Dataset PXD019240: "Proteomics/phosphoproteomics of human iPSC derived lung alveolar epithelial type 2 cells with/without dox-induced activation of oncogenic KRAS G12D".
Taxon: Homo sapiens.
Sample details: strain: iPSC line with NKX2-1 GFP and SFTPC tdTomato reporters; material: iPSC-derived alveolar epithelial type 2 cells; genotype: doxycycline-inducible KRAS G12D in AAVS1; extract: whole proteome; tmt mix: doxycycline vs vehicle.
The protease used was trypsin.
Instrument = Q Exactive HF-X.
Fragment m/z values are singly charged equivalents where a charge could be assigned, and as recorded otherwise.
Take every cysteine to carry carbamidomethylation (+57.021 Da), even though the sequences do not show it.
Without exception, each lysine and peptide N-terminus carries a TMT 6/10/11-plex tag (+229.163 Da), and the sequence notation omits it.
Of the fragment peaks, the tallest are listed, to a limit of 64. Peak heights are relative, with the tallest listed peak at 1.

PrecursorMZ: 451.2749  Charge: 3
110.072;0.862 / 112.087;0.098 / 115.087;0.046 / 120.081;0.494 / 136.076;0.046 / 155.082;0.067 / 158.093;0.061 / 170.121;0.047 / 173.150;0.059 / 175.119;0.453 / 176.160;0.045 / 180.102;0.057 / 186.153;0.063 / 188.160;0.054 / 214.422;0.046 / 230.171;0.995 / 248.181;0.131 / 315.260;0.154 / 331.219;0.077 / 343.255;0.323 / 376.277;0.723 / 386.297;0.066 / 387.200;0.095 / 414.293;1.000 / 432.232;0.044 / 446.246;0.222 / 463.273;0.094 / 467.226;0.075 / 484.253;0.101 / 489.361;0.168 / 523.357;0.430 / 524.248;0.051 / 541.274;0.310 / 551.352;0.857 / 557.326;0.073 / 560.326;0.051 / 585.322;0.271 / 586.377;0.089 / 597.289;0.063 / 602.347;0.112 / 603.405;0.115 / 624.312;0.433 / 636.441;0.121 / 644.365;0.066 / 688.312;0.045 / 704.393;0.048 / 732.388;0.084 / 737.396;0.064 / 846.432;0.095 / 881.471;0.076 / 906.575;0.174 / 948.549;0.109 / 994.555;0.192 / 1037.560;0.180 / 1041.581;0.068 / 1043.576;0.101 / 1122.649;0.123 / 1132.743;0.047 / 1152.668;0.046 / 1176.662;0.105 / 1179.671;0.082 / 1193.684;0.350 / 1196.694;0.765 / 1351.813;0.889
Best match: TDRFNIK
Confidence in the match: 99%
Precursor error: +0.3 ppm
Share of listed intensity explained: 35%
Bonds covered: 6 of 6
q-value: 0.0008
Source protein: PR domain zinc finger protein 2 (PRDM2, Q13029)
Organism: Homo sapiens
Assigned peaks: 376.277 y1, 489.361 y2, 603.405 y3, 906.575 y5, 331.219 b1, 446.246 b2, 602.347 b3, 432.232 b5²⁺, 586.377 y3-NH3, 585.322 b3-NH3, 732.388 b4-NH3, 846.432 b5-NH3, 1351.813 parent, 112.087 imm R-NH3, 120.081 imm F, 230.171 whole tag